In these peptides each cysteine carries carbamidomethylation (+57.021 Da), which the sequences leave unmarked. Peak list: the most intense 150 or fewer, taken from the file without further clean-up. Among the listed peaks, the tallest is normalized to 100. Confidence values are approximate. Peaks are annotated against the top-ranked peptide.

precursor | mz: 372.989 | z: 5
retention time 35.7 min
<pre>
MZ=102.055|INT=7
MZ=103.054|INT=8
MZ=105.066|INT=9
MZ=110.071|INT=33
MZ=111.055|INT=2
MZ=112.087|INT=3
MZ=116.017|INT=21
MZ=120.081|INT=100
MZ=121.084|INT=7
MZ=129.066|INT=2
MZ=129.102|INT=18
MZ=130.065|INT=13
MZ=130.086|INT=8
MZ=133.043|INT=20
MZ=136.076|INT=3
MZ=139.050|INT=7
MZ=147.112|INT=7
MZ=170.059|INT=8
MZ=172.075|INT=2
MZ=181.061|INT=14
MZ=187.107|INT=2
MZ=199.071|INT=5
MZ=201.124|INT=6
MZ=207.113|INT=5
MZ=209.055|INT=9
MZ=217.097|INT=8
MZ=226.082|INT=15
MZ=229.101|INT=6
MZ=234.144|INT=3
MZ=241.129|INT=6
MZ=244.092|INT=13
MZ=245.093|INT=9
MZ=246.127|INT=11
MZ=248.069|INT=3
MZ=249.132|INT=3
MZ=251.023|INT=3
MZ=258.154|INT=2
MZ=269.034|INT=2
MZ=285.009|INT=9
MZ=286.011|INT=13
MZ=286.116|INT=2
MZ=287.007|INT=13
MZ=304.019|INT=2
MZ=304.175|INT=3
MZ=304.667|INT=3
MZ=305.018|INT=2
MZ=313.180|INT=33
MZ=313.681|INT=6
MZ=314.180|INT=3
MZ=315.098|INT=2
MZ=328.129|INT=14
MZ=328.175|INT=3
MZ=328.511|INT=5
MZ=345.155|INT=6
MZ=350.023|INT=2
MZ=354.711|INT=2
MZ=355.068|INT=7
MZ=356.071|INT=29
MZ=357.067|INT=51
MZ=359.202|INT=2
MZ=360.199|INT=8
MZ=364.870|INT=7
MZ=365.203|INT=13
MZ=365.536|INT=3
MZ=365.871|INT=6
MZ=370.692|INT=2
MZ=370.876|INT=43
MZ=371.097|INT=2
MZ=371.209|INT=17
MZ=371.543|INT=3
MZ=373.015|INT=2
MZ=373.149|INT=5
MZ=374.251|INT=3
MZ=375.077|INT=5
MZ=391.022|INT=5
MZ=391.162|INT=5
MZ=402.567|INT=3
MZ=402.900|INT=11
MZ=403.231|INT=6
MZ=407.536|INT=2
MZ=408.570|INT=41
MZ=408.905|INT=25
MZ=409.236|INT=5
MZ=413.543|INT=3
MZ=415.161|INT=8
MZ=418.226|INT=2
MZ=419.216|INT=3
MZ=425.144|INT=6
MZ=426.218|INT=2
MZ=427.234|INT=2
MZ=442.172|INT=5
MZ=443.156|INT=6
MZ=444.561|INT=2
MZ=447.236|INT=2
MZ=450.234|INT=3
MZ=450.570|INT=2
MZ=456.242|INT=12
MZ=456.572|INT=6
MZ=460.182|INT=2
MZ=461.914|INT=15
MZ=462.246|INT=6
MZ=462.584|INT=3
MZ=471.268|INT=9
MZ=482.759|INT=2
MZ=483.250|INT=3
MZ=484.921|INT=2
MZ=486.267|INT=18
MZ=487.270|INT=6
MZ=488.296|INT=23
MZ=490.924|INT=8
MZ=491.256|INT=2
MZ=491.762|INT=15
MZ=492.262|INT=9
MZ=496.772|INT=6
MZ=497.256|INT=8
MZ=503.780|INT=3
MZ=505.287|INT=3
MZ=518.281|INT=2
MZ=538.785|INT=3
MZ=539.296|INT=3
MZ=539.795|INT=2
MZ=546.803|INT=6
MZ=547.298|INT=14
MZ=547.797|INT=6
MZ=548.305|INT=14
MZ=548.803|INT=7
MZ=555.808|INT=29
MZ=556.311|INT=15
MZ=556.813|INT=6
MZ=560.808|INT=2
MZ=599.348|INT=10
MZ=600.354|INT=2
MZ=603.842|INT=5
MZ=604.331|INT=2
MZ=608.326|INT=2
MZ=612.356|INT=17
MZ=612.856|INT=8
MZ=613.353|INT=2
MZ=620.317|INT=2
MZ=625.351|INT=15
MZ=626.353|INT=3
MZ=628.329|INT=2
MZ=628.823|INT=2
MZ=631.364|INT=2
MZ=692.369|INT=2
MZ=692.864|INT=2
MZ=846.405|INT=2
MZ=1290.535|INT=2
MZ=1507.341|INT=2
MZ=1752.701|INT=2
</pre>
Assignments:
| m/z | ion |
|---|---|
| 147.112 | y1 |
| 488.296 | y4 |
| 625.351 | y5 |
| 313.180 | y5^2 |
| 370.692 | y6^2 |
| 427.234 | y7^2 |
| 505.287 | y8^2 |
| 555.808 | y9^2 |
| 370.876 | y9^3 |
| 612.356 | y10^2 |
| 408.570 | y10^3 |
| 692.369 | y11^2 |
| 461.914 | y11^3 |
| 490.924 | y12^3 |
| 244.092 | b2 |
| 391.162 | b3 |
| 129.102 | y1-H2O |
| 130.086 | y1-NH3 |
| 201.124 | y2-NH3 |
| 471.268 | y4-NH3 |
| 608.326 | y5-NH3 |
| 304.667 | y5-NH3^2 |
| 418.226 | y7-H2O^2 |
| 496.772 | y8-NH3^2 |
| 546.803 | y9-H2O^2 |
| 547.298 | y9-NH3^2 |
| 603.842 | y10-NH3^2 |
| 226.082 | b2-H2O |
| 460.182 | b4-H2O |
| 102.055 | a1 |
| 248.069 | SC internal |
| 258.154 | TR internal |
| 486.267 | TRLD internal |
| 110.071 | imm(H) |
| 112.087 | imm(R-NH3) |
| 120.081 | imm(F) |
| 133.043 | imm(C(cam)) |
| 121.084 | imm(F)+i |
| 313.681 | y5^2+i |
| 314.180 | y5^2+2i |
| 371.209 | y9^3+i |
| 371.543 | y9^3+2i |
| 408.905 | y10^3+i |
| 409.236 | y10^3+2i |
| 462.246 | y11^3+i |
| 462.584 | y11^3+2i |
| 487.270 | TRLD internal+i |
| 491.256 | y12^3+i |
| 547.797 | y9-NH3^2+i |
| 556.311 | y9^2+i |
| 556.813 | y9^2+2i |
| 612.856 | y10^2+i |
| 613.353 | y10^2+2i |
| 626.353 | y5+i |
Assignment: ENFSCLTRLDHNRAK
Probability correct: 99%
Modified residues: only the fixed ones
Formula: C77H125N27O25S
Monoisotopic mass: 1859.9061 Da
Share of listed intensity explained: 53%
Bonds covered: 11 of 14

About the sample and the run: Sample origin: Homo sapiens. Sample conditions: method: Q Exactive, LC-MS/MS. enzyme=trypsin. The technique used to fragment the peptides was HCD.